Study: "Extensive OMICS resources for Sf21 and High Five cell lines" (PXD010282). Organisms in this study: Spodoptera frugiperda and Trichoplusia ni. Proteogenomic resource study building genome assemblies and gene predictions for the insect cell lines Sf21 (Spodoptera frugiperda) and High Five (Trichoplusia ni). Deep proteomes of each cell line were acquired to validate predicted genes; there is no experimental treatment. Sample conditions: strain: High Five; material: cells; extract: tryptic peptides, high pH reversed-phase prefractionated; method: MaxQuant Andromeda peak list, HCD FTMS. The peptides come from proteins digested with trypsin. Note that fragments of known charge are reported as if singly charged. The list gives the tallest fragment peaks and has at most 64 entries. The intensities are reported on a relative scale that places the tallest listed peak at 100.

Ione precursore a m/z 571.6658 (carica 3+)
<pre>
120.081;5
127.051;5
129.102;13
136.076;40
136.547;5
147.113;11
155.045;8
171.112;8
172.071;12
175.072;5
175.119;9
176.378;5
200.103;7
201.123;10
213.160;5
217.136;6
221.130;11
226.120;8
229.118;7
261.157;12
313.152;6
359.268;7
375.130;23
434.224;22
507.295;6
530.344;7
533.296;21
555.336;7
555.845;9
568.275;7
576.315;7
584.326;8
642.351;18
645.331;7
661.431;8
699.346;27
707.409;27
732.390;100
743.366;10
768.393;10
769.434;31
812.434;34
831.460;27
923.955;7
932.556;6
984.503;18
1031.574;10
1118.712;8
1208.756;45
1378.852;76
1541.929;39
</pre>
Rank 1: GNYGLVARPLINALNK, 99%
Calculated monoisotopic mass: 1711.9733 Da
Error: +1.3 ppm
Bond coverage: 8 of 15
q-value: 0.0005
Protein's organism: Trichoplusia ni
Stretches of unproven order: G1-N2, A7-R8, P9-L14
Ion assignments:
mz,ion
129.102,y1-H2O+
136.076,immonium Y
147.113,y1+
155.045,b2-NH3+
172.071,b2+
261.157,y2+
375.130,b4-NH3+
555.336,y10++
661.431,y12++
831.460,b8+
1208.756,y11+
1378.852,y13+
1541.929,y14+